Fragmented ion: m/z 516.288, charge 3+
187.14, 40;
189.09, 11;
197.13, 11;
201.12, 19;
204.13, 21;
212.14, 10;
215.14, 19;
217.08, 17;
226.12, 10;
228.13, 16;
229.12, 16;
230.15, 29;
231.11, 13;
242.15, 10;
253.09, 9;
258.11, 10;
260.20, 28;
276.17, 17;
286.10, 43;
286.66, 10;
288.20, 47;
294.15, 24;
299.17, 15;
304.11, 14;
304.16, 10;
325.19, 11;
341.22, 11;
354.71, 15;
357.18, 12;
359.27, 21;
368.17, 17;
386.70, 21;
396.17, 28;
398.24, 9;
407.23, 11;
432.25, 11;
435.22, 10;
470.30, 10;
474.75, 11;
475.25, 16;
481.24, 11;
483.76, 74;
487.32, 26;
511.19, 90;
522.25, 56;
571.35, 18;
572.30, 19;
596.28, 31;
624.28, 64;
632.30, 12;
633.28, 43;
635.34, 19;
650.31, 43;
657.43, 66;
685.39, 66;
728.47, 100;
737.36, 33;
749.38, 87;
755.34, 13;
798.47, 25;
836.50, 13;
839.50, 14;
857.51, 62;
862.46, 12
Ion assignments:
* 435.22 = y4
* 522.25 = y5 +S
* 650.31 = y6 +Q
* 749.38 = y7 +V
* 862.46 = y8 +I
* 572.30 = b5
* 286.66 = b5++
* 685.39 = b6 +L
* 798.47 = b7 +I
* 632.30 = y6-H2O
* 633.28 = y6-NH3
* 341.22 = internal IVQ
* 357.18 = internal VEQ
Candidate: SKVEQLIVQSNSSK
Posterior probability: 0.90
Alternative assignments: none
Molecular formula: C65H115N19O24 | Calculated mass: 1545.8362 Da | Intensity explained: 24% | Protein match: Calcineurin-like phosphoesterase domain-containing protein (CT0725, Q8KEG4) | Protein positions: 293-306 | Species: Chlorobaculum tepidum | Precursor neutral mass: 1545.842 Da
Probably mixed in: SSEAGLQVLK (2+, m/z 516.29): y2 260.20, b3 304.11, y3 359.27, y4 487.32, y6 657.43, y7 728.47, y8 857.51

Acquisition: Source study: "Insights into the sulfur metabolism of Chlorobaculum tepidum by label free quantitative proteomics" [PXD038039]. This one is from Chlorobaculum tepidum TLS. Conditions of this sample: material: whole cell lysate; time: 20 hours post incubation. Enzyme used for proteolysis: trypsin. Ion dissociation was performed by HCD.